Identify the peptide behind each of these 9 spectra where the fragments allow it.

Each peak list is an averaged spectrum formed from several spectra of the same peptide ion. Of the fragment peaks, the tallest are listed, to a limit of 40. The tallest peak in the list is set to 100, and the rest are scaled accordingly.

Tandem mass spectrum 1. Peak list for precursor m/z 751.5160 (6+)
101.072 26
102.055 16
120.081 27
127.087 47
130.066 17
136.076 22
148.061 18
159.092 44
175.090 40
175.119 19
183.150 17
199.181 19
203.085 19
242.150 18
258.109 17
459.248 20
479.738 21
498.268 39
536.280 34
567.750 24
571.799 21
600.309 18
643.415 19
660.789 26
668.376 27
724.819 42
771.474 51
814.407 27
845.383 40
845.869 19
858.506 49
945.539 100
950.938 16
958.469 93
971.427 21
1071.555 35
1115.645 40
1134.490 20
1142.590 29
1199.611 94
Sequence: AMQEVLQQFAHVKDFVWC(cam)QEEPLNQGAWYC(cam)SQHHFR (fairly high)
Assignments: 101.07 (immonium Q) | 102.06 (immonium E) | 120.08 (immonium F) | 136.08 (immonium Y) | 159.09 (immonium W) | 175.09 (a2+) | 175.12 (y1+) | 203.09 (b2+) | 459.25 (y3+) | 567.75 (y8++) | 660.79 (y9++) | 724.82 (y11++) | 845.87 (y13++) | 950.94 (y15++) | 971.43 (y7+) | 1134.49 (y8+)

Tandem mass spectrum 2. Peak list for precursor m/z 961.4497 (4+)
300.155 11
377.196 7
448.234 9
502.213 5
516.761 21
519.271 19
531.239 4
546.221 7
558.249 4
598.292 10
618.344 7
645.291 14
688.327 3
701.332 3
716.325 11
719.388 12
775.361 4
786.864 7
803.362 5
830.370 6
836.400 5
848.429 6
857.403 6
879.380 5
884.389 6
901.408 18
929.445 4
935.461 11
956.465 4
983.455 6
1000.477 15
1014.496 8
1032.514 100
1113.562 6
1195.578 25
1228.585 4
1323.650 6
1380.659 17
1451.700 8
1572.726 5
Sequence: AEVMDVANAVLDGTDAVM(ox)LSAETAAGQ(deam)YPSETVAAMAR (high)
Assignments: 300.16 (b3+) | 377.20 (y3+) | 448.23 (y4+) | 516.76 (y10++) | 519.27 (y5+) | 546.22 (b5+) | 598.29 (y11++) | 618.34 (y6+) | 645.29 (b6+) | 688.33 (a7+) | 716.33 (b7+) | 719.39 (y7+) | 830.37 (b8+) | 848.43 (y8+) | 884.39 (b9-NH3+) | 901.41 (b9+) | 935.46 (y9+) | 983.46 (b10-NH3+) | 1000.48 (b10+) | 1014.50 (y10-H2O+) | 1032.51 (y10+) | 1113.56 (b11+) | 1195.58 (y11+) | 1228.59 (b12+) | 1572.73 (b16+)

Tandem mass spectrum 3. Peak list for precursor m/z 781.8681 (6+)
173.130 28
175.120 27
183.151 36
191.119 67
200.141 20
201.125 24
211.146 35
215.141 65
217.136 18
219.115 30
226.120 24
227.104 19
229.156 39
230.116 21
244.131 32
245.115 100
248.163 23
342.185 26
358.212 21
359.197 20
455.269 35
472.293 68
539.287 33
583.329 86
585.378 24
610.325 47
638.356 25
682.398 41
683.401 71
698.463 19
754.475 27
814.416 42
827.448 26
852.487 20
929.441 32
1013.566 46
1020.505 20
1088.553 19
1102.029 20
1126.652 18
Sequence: AFTSEEFTHFLEELTKQYPIVSIEDGLDESDWDGFAYQTK (low)
Assignments: 191.12 (a2+) | 219.12 (b2+) | 248.16 (y2+) | 358.21 (y3-H2O+) | 359.20 (y3-NH3+) | 539.29 (y4+) | 610.33 (y5+) | 814.42 (y7+) | 929.44 (y8+)

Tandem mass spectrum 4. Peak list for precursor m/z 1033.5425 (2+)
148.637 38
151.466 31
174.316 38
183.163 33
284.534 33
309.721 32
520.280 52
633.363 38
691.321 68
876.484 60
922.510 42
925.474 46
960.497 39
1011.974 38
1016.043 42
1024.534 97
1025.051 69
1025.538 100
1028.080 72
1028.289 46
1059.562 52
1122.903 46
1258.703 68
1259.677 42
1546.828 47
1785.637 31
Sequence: AAGDEKHVAKHFAALSTNAK (fairly high)
Assignments: 520.28 (y5+) | 633.36 (y6+) | 691.32 (b7-H2O+) | 876.48 (y16++) | 922.51 (y9+) | 960.50 (b19++) | 1024.53 (prec-H2O++) | 1025.05 (prec-NH3++) | 1025.54 (prec-NH3++ isotope) | 1059.56 (y10+) | 1258.70 (y12+) | 1546.83 (b15+)

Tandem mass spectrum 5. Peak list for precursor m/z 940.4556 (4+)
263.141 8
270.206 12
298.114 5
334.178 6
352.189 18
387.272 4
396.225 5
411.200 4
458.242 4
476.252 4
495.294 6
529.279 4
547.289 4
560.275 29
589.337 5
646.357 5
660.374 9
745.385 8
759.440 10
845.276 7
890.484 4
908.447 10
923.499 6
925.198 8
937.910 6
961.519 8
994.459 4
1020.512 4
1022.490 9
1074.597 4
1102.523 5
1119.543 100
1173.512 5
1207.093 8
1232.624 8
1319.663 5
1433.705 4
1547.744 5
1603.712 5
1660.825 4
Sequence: AGISFLAVYDGSC(cam)FDPVQAVIN(deam)NSLPNYNEDVLR (medium) or AGISFLAVYDGSC(cam)FDPVQAVINN(deam)SLPNYNEDVLR (very low)
Assignments (top candidate): 263.14 (internal-VY) | 334.18 (internal-AVY) | 387.27 (y3+) | 396.23 (internal-PVQA) | 458.24 (b5-H2O+) | 476.25 (b5+) | 495.29 (internal-PVQAV) | 560.28 (y9++) | 589.34 (b6+) | 660.37 (b7+) | 745.39 (y6+) | 759.44 (b8+) | 908.45 (y7+) | 1022.49 (y8+) | 1102.52 (y9-NH3+) | 1119.54 (y9+) | 1232.62 (y10+) | 1319.66 (y11+) | 1433.71 (y12+) | 1603.71 (b15+)

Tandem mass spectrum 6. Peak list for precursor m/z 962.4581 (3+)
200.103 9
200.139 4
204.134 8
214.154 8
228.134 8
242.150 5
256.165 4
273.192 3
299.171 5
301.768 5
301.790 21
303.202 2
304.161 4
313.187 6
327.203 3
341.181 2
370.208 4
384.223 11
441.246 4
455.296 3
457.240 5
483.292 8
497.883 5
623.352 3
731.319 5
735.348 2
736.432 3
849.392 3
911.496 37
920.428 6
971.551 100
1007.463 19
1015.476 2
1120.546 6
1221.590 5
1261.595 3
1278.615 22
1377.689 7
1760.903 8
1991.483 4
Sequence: ALS(ph)VPC(cam)SDSKAIAQVGTISANSDETVGK (low) or ALSVPC(cam)S(ph)DSKAIAQVGTISANSDETVGK (very low) or ALSVPC(cam)SDS(ph)KAIAQVGTISANSDETVGK (very low)
Assignments (top candidate): 204.13 (y2+) | 256.17 (internal-AIA) | 299.17 (internal-AQV) | 303.20 (y3+) | 313.19 (internal-IAQ) | 384.22 (internal-AIAQ) | 735.35 (y7+) | 849.39 (y8+) | 920.43 (y9+) | 1007.46 (y10+) | 1120.55 (y11+) | 1221.59 (y12+) | 1261.60 (y13-NH3+) | 1278.62 (y13+) | 1377.69 (y14+) | 1760.90 (y18+)

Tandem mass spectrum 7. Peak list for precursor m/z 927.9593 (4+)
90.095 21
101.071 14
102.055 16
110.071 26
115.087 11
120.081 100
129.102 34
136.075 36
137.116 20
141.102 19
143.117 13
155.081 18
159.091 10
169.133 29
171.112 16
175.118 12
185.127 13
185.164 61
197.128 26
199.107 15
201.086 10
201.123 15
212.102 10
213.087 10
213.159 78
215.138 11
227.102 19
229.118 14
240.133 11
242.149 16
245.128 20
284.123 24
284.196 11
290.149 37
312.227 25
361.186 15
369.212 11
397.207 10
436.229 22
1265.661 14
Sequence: AAFAFPAPVAN(deam)VESDVGC(cam)LELFHGPTLAFKDFGGR (low)
Assignments: 102.06 (immonium E) | 110.07 (immonium H) | 115.09 (a2+) | 120.08 (immonium F) | 175.12 (y1+) | 290.15 (b3+) | 361.19 (b4+) | 369.21 (internal-GPTL) | 436.23 (y4+) | 1265.66 (y12+)

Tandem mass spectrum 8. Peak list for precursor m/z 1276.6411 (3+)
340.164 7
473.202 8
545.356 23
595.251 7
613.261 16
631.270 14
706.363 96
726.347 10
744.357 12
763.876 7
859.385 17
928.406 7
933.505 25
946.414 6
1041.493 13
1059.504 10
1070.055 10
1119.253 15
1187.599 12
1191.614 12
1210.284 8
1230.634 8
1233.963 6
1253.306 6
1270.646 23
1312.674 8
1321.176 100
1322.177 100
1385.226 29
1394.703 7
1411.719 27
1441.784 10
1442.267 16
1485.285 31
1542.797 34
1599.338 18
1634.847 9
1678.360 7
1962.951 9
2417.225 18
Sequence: AGAGTDSAIDSLKPYLETGDIIIDGGNTFFQDTIRR (fairly high)
Assignments: 340.16 (b5-H2O+) | 473.20 (b6+) | 545.36 (y4+) | 613.26 (b8-H2O+) | 631.27 (b8+) | 706.36 (y12++) | 726.35 (b9-H2O+) | 744.36 (b9+) | 763.88 (y13++) | 859.39 (b10+) | 928.41 (b11-H2O+) | 933.51 (y16++) | 946.41 (b11+) | 1041.49 (b12-H2O+) | 1059.50 (b12+) | 1070.06 (y19++) | 1187.60 (b13+) | 1210.28 (y33+++) | 1233.96 (y34+++) | 1270.65 (prec-H2O+++) | 1312.67 (y23-NH3++) | 1321.18 (y23++) | 1385.23 (y24++) | 1394.70 (y12-NH3+) | 1411.72 (y12+) | 1485.29 (y26++) | 1542.80 (y27++) | 1599.34 (y28++) | 1634.85 (y29++) | 1678.36 (y30++) | 1962.95 (b20+) | 2417.23 (b24+)

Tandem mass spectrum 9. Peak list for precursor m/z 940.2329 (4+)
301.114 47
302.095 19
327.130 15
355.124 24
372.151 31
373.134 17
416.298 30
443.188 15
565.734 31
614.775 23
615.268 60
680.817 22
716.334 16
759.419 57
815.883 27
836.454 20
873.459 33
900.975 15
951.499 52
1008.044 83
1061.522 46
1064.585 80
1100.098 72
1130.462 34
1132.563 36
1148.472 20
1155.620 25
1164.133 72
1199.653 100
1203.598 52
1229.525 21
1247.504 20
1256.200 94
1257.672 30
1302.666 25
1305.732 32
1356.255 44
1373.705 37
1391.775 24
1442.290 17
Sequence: AN(deam)DAAGDGTTTATVLAQAIITEGLKAVAAGMNPMDLKR (high)
Assignments: 301.11 (internal-AGDG) | 302.10 (b3+) | 355.12 (b4-H2O+) | 373.13 (b4+) | 416.30 (y3+) | 759.42 (y6+) | 836.45 (y16++) | 873.46 (y7+) | 900.98 (y17++) | 951.50 (y18++) | 1008.04 (y19++) | 1061.52 (y9+) | 1064.59 (y20++) | 1100.10 (y21++) | 1130.46 (b13-H2O+) | 1132.56 (y10+) | 1148.47 (b13+) | 1155.62 (y22-NH3++) | 1164.13 (y22++) | 1199.65 (y23++) | 1203.60 (y11+) | 1229.53 (b14-H2O+) | 1256.20 (y24++) | 1302.67 (y12+) | 1305.73 (y25++) | 1356.26 (y26++) | 1373.71 (y13+) | 1391.78 (y27++) | 1442.29 (y28++)

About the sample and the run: The sample material stems from Escherichia coli. Acquired with HCD fragmentation.